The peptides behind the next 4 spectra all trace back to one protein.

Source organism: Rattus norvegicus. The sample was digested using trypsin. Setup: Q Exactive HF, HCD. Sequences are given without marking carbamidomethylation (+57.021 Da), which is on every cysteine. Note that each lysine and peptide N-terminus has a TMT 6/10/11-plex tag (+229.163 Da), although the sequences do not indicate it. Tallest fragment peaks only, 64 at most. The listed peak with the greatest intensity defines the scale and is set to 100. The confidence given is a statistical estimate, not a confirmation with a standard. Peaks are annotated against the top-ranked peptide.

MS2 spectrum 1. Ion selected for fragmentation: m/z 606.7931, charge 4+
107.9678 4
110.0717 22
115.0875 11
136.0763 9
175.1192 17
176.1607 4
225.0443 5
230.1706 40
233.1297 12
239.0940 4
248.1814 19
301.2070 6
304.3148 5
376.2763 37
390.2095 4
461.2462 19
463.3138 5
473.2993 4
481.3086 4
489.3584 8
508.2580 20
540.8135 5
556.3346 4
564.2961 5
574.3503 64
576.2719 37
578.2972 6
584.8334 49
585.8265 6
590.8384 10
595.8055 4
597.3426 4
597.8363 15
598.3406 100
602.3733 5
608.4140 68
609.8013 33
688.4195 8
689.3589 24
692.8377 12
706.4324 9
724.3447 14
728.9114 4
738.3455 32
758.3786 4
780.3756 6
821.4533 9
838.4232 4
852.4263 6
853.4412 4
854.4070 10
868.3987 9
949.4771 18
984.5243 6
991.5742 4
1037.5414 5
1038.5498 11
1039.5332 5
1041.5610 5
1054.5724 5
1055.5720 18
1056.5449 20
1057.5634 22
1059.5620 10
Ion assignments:
| m/z | ion |
|---|---|
| 136.0763 | imm. Y |
| 175.1192 | y1+ |
| 230.1706 | cleaved tag |
| 301.2070 | b1+ |
| 390.2095 | y3+ |
| 461.2462 | y4+ |
| 473.2993 | b3+ |
| 556.3346 | b4-H2O+ |
| 574.3503 | b4+ |
| 576.2719 | y5+ |
| 609.8013 | b9++ |
| 689.3589 | y6+ |
| 738.3455 | b11++ |
| 852.4263 | y7+ |
| 868.3987 | b13++ |
| 949.4771 | y8+ |
Call: ATATACRPCPCPYIDASQR (confidence 0.99)

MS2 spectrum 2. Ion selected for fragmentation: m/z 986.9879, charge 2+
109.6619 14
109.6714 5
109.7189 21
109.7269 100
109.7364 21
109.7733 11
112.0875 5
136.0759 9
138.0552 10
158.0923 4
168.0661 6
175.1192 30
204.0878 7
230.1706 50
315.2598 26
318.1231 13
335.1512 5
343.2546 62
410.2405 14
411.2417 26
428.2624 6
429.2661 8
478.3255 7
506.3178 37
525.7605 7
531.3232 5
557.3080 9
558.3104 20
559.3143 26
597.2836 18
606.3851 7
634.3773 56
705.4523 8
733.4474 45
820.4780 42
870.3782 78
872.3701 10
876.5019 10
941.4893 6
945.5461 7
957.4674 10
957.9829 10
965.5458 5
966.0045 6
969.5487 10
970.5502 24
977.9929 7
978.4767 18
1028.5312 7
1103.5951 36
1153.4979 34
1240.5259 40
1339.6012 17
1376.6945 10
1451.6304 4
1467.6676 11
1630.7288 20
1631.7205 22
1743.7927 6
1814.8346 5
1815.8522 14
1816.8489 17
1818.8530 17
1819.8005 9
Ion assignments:
| m/z | ion |
|---|---|
| 112.0875 | imm. R-NH3 |
| 136.0759 | imm. Y |
| 158.0923 | y1-NH3+ |
| 175.1192 | y1+ |
| 230.1706 | cleaved tag |
| 315.2598 | a1+ |
| 318.1231 | y2-NH3+ |
| 335.1512 | y2+ |
| 343.2546 | b1+ |
| 478.3255 | a2+ |
| 506.3178 | b2+ |
| 597.2836 | y4+ |
| 606.3851 | a3+ |
| 634.3773 | b3+ |
| 705.4523 | a4+ |
| 733.4474 | b4+ |
| 820.4780 | b5+ |
| 870.3782 | y7+ |
| 970.5502 | b7-H2O+ |
| 978.4767 | p-NH3++ |
| 1103.5951 | b8+ |
| 1153.4979 | y10+ |
| 1240.5259 | y11+ |
| 1339.6012 | y12+ |
| 1376.6945 | b11+ |
| 1467.6676 | y13+ |
| 1630.7288 | y14+ |
| 1631.7205 | y14+ iso1 |
Call: LYQVSPADSGEYVCR (confidence 0.99)

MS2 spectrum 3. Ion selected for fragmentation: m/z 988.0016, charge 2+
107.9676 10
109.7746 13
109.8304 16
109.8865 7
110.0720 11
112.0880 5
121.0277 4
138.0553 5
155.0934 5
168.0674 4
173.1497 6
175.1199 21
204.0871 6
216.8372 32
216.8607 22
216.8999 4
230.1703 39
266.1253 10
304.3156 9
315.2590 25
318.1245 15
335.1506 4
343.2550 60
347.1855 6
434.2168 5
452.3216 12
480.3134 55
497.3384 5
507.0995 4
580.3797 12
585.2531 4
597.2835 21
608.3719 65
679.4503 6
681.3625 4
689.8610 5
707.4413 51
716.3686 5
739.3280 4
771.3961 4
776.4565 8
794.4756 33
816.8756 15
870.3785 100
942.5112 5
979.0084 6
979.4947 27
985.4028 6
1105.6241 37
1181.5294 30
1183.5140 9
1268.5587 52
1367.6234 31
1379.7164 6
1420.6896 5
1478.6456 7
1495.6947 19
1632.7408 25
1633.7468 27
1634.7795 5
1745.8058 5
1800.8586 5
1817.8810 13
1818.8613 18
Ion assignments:
| m/z | ion |
|---|---|
| 110.0720 | imm. H |
| 112.0880 | imm. R-NH3 |
| 175.1199 | y1+ |
| 230.1703 | cleaved tag |
| 266.1253 | internal HQ |
| 315.2590 | a1+ |
| 318.1245 | y2-NH3+ |
| 335.1506 | y2+ |
| 343.2550 | b1+ |
| 434.2168 | y3+ |
| 452.3216 | a2+ |
| 480.3134 | b2+ |
| 580.3797 | a3+ |
| 585.2531 | internal PVDSGE |
| 597.2835 | y4+ |
| 608.3719 | b3+ |
| 679.4503 | a4+ |
| 689.8610 | b11++ |
| 707.4413 | b4+ |
| 771.3961 | b12++ |
| 776.4565 | b5-H2O+ |
| 794.4756 | b5+ |
| 816.8756 | y14++ |
| 870.3785 | y7+ |
| 979.0084 | p-H2O++ |
| 979.4947 | p-NH3++ |
| 985.4028 | y8+ |
| 1105.6241 | b8+ |
| 1181.5294 | y10+ |
| 1268.5587 | y11+ |
| 1367.6234 | y12+ |
| 1478.6456 | y13-NH3+ |
| 1495.6947 | y13+ |
| 1632.7408 | y14+ |
| 1633.7468 | y14+ iso1 |
| 1800.8586 | b14+ |
Call: LHQVSPVDSGEYVCR (confidence 0.99)

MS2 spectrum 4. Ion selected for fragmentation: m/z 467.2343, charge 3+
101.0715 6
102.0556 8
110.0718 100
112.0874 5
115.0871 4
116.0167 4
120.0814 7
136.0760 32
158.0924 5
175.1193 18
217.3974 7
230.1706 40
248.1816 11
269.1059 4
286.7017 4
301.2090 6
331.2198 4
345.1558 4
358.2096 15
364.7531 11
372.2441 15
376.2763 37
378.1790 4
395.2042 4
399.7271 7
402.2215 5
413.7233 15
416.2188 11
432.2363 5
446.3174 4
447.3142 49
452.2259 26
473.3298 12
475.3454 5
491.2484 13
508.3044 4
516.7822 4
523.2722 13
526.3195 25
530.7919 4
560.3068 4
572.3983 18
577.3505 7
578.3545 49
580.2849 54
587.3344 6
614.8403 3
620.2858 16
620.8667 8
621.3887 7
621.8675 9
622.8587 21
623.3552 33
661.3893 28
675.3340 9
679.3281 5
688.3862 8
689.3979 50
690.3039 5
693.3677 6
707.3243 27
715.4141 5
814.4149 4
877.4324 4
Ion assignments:
| m/z | ion |
|---|---|
| 102.0556 | imm. E |
| 112.0874 | imm. R-NH3 |
| 136.0760 | imm. Y |
| 158.0924 | y1-NH3+ |
| 175.1193 | y1+ |
| 230.1706 | cleaved tag |
| 331.2198 | b1+ |
| 378.1790 | y3-NH3+ |
| 395.2042 | y3+ |
| 452.2259 | y4+ |
| 491.2484 | b2+ |
| 580.2849 | y6+ |
| 620.2858 | b3+ |
| 679.3281 | a4+ |
| 693.3677 | y7+ |
| 707.3243 | b4+ |
| 877.4324 | b6+ |
Call: TCESLGAGGYR (confidence 0.99)

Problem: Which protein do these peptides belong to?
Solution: Heparan sulfate proteoglycan 2 (Hspg2, F1LTJ5).